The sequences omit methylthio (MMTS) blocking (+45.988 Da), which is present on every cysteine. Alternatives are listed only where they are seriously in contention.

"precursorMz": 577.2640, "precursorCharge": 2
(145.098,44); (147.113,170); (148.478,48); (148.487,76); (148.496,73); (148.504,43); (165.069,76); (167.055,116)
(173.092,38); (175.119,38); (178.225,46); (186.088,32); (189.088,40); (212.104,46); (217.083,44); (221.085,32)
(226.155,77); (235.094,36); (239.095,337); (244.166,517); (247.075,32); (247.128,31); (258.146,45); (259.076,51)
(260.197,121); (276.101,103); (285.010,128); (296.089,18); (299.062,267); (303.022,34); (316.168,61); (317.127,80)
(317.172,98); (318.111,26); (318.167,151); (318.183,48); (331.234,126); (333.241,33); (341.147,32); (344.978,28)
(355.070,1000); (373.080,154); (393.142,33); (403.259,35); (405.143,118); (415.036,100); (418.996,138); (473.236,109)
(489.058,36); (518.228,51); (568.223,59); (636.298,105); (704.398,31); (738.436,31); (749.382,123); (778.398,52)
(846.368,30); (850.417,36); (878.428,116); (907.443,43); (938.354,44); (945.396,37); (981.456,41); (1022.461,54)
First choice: M[+15.9949]QELYGGDPK
How sure: almost certain, 99%
Modifications: oxidation on M1
Chemical formula: C49H76N12O18S
Precursor mass error: +1.1 ppm
Intensity explained: 28%
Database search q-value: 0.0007
Protein: 17S U2 SnRNP complex component HTATSF1 (Htatsf1, Q8BGC0)
Organism: Mus musculus
Precursor neutral mass: 1152.513 Da
Matched peaks:
* 147.113 = y1
* 212.104 = b2-CH4SO
* 226.155 = y2-H2O
* 244.166 = y2
* 259.076 = b2-NH3
* 276.101 = b2
* 341.147 = b3-CH4SO
* 393.142 = internal YGGD
* 405.143 = b3
* 473.236 = y5
* 518.228 = b4
* 636.298 = y6
* 749.382 = y7
* 846.368 = b8-CH4SO
* 878.428 = y8

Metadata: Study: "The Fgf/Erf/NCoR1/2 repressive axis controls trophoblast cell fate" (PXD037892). Sample source (organism): Mus musculus. The sample: strain: TSGFP trophoblast stem cell line; material: trophoblast stem cells; genotype: Tbl1x-3xFlag overexpression; treatment: PD0325901; dose: 3 µM; extract: anti-FLAG co-immunoprecipitation of nuclear extract, on-bead digest; method: Orbitrap Fusion Lumos. The peptides come from proteins digested with trypsin. Fragmentation by HCD.